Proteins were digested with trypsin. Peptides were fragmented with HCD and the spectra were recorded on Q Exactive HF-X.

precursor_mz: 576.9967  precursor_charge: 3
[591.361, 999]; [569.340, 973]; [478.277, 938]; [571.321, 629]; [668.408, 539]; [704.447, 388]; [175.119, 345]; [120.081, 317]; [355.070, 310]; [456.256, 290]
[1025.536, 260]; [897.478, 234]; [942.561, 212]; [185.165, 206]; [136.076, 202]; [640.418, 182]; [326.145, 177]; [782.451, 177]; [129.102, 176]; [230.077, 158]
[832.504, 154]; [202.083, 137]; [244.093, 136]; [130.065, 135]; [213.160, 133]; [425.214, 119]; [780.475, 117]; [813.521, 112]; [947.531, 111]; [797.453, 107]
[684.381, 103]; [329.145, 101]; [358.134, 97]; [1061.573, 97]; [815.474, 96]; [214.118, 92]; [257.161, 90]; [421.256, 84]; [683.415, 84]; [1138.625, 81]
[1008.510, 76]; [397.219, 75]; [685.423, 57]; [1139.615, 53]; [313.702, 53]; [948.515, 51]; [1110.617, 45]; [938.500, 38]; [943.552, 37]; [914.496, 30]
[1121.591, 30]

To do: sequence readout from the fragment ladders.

From precursor m/z 576.9967 and charge 3+, the neutral mass comes to 1727.968 Da.

With water plus a proton (19.018) as the starting point, the y ladder from the C-terminus reads:
y1 175.119: +156.101 = R
y3 421.256: +246.137 = a gap, perhaps F + V
y4 478.277: +57.021 = G
y5 591.361: +113.084 = L/I
y6 704.447: +113.086 = L/I
y7 832.504: +128.057 = Q
y8 947.531: +115.027 = D
y9 1061.573: +114.042 = N
From the last y ion up to MH+: 667.40 = an open gap

The b ions, taken from the N-terminus, build up from a proton (1.007):
b(n) 456.256: +455.249 = an open gap
b(n) 569.340: +113.084 = L/I
b(n) 668.408: +99.068 = V
b(n) 782.451: +114.043 = N
b(n) 897.478: +115.027 = D
b(n) 1025.536: +128.058 = Q
b(n) 1138.625: +113.089 = L/I

Sequence with mass gaps: [gap 455.249]LVNDQLLG[gap 246.137]R. Each L may be isoleucine.

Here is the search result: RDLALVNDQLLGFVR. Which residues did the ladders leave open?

The gap of 455.249 is RDLA, calculated 455.249.
The gap of 246.137 is FV, calculated 246.137.
The whole peptide comes to 1727.968 Da, against 1727.968 measured.

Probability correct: 99%
Marked peaks:
120.081,immonium F
175.119,y1
185.165,internal LV-28
202.083,internal ND-28
213.160,internal LV
214.118,internal VN
230.077,internal ND
244.093,internal DQ
257.161,y2-17
329.145,internal VND
358.134,internal NDQ
421.256,y3
456.256,b4
478.277,y4
569.340,b5
571.321,parent-17^3+
591.361,y5
640.418,a6
668.408,b6
704.447,y6
782.451,b7
815.474,y7-17
832.504,y7
897.478,b8
947.531,y8
1008.510,b9-17
1025.536,b9
1061.573,y9
1121.591,b10-17
1138.625,b10